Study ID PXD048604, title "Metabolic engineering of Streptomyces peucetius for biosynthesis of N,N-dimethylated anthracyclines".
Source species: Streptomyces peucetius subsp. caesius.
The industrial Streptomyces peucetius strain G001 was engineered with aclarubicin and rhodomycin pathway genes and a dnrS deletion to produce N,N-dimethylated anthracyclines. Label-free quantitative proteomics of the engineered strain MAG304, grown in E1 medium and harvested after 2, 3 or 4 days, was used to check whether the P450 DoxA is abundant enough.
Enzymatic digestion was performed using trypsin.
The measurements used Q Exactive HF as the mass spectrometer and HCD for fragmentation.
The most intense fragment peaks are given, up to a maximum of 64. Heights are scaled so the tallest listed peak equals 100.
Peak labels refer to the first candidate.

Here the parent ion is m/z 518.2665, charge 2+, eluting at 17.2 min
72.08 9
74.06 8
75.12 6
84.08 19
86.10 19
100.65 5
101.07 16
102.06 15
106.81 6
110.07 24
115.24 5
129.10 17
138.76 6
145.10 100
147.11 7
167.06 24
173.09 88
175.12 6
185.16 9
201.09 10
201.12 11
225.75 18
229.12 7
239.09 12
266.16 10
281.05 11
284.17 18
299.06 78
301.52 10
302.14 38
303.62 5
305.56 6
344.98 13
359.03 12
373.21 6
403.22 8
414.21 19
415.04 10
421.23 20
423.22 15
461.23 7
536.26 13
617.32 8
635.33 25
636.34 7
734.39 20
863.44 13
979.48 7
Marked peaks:
  147.11 y1 +K
  284.17 y2 +H
  421.23 y3 +H
  536.26 y4 +D
  635.33 y5 +V
  734.39 y6 +V
  863.44 y7 +E
  173.09 b2 +TA
  302.14 b3 +E
  129.10 y1-H2O
  266.16 y2-H2O
  403.22 y3-H2O
  617.32 y5-H2O
  423.22 y7-H2O(2+)
  74.06 a1
  145.10 a2
  201.09 AE internal
  201.12 EV-CO internal
  229.12 EV internal
  72.08 imm V
  84.08 imm K-NH3
  102.06 imm E
  110.07 imm H
Top candidate: TAEVVDHHK (confidence 99%)
PTMs: none | Elemental formula: C44H70N14O15 | Mass error: +3.8 ppm | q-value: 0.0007 | Organism: Streptomyces peucetius | Observed mass: 1034.518 Da | Peptide ends: one end was not made by the enzyme | Order not shown by the fragments: T1-A2